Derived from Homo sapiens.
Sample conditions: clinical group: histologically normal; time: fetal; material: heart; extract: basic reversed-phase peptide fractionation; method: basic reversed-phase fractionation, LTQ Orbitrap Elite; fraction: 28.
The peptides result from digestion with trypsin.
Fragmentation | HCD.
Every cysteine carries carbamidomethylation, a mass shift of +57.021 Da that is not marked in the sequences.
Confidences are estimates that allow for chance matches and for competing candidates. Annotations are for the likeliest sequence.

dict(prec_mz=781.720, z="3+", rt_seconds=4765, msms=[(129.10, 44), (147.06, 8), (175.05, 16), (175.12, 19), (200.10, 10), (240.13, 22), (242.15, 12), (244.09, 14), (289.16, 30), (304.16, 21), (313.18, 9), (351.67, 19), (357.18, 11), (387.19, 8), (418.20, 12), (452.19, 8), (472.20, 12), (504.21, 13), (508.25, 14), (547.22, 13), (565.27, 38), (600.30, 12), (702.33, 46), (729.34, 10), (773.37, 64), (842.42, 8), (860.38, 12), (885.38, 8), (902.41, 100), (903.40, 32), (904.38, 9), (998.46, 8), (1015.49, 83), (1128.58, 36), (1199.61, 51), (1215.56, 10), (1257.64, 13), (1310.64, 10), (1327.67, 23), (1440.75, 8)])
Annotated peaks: 147.06 is a1; 175.05 is b1; 175.12 is y1; 200.10 is internal QA; 242.15 is internal LQ; 244.09 is internal NE; 289.16 is y2; 313.18 is internal LQA; 351.67 is y5²⁺; 357.18 is internal LNE; 387.19 is y6²⁺; 418.20 is y3; 452.19 is b7²⁺; 472.20 is internal DLNE; 508.25 is y8²⁺; 547.22 is b4; 565.27 is y4; 600.30 is y10²⁺; 702.33 is y5; 773.37 is y6; 842.42 is y14²⁺; 885.38 is b7-H2O; 902.41 is y7; 998.46 is b8-H2O; 1015.49 is y8; 1128.58 is y9; 1199.61 is y10; 1215.56 is b10; 1310.64 is b11-H2O; 1327.67 is y11; 1440.75 is y12
Candidates:
- [Carbamyl]-MEKDLNELQALIEAHFENR (99%)
PTMs: carbamylation on the N-terminus; Elemental formula: C100H159N29O34S; Calculated monoisotopic mass: 2342.1325 Da; Species: Homo sapiens; Neutral mass: 2342.138 Da